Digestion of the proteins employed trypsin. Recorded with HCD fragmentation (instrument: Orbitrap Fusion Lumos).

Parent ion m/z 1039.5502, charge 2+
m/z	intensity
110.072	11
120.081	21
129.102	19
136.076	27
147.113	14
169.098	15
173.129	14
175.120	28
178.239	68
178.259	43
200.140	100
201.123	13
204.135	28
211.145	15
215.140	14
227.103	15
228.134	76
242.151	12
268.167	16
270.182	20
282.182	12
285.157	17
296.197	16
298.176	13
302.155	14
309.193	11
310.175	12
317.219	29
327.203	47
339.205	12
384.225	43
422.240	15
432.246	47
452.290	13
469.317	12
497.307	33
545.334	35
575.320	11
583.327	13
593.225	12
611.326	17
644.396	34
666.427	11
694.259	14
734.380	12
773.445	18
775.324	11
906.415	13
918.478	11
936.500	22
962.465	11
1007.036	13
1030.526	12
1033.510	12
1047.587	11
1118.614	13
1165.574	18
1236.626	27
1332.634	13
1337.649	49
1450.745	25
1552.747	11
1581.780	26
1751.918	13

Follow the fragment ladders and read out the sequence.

Precursor: m/z 1039.5502; charge: 2+; neutral mass: 2077.086 Da.

Start at 19.018 (water plus a proton) and follow the y series from the C-terminus:
y1 147.113: +128.095 = K
y2 204.135: +57.022 = G
y3 317.219: +113.084 = L/I
y4 432.246: +115.027 = D
y5 545.334: +113.088 = L/I
y6 644.396: +99.062 = V
y7 773.445: +129.049 = E
y8 936.500: +163.055 = Y
y10 1165.574: +229.074 = a gap consistent with D + N
y11 1236.626: +71.052 = A
y13 1450.745: +214.119 = a gap consistent with L/I + T
y14 1581.780: +131.035 = M
Whole peptide (MH+) minus the last y ion: 496.31 = a gap (residues unknown)

b-ion ladder, read starting at the N-terminus, from a single proton (1.007):
b2 228.134: +227.127 = a gap consistent with A + R, or L/I + N, or Q + V
b3 327.203: +99.069 = V
b4 384.225: +57.022 = G
b5 497.307: +113.082 = L/I

Together the steps give {227.127}VGLM{214.119}A{229.074}YEVLDLGK, with each open stretch written as its mass. Leu and Ile weigh the same, so both are written L.

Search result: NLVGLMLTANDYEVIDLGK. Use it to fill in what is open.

227.127: NL, 227.127 by calculation
214.119: LT, 214.132 by calculation
229.074: ND, 229.070 by calculation
Peptide mass: 2077.077 Da (calculated).

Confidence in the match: almost certain
Annotation: 147.113 = y(1)+ | 204.135 = y(2)+ | 317.219 = y(3)+ | 432.246 = y(4)+ | 545.334 = y(5)+ | 644.396 = y(6)+ | 773.445 = y(7)+ | 936.500 = y(8)+ | 1165.574 = y(10)+ | 1236.626 = y(11)+ | 1337.649 = y(12)+ | 1450.745 = y(13)+ | 1581.780 = y(14)+ | 1751.918 = y(16)+ | 228.134 = b(2)+ | 327.203 = b(3)+ | 384.225 = b(4)+ | 497.307 = b(5)+ | 129.102 = y(1)-H2O+ | 1033.510 = y(9)-H2O+ | 309.193 = b(3)-H2O+ | 310.175 = b(3)-NH3+ | 611.326 = b(6)-NH3+ | 200.140 = a(2)+ | 469.317 = a(5)+ | 1030.526 = precursor-H2O++ | 215.140 = internal-LT | 270.182 = internal-LVG | 302.155 = internal-GLM | 136.076 = Imm-Y